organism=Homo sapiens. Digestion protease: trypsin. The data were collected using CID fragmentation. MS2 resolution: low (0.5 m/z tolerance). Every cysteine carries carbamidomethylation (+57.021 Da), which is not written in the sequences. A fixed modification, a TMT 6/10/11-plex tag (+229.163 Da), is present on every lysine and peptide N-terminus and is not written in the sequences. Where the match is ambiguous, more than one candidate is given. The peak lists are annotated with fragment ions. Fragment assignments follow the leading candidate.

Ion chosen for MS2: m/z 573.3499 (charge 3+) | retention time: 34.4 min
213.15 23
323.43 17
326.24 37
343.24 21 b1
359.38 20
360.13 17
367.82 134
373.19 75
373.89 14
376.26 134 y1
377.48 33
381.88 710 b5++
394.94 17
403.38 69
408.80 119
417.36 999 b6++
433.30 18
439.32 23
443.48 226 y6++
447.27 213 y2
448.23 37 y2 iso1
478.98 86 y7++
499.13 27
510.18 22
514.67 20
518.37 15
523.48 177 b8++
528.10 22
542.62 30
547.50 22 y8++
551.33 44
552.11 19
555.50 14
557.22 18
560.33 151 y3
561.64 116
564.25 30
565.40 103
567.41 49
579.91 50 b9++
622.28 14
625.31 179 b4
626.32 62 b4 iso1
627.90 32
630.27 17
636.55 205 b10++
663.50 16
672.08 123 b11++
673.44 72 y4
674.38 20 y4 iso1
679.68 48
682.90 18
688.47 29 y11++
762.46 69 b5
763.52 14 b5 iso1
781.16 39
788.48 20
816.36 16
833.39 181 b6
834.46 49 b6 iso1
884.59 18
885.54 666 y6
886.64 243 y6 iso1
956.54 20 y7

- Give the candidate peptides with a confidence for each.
  1. LPANHAPDILAK (confident)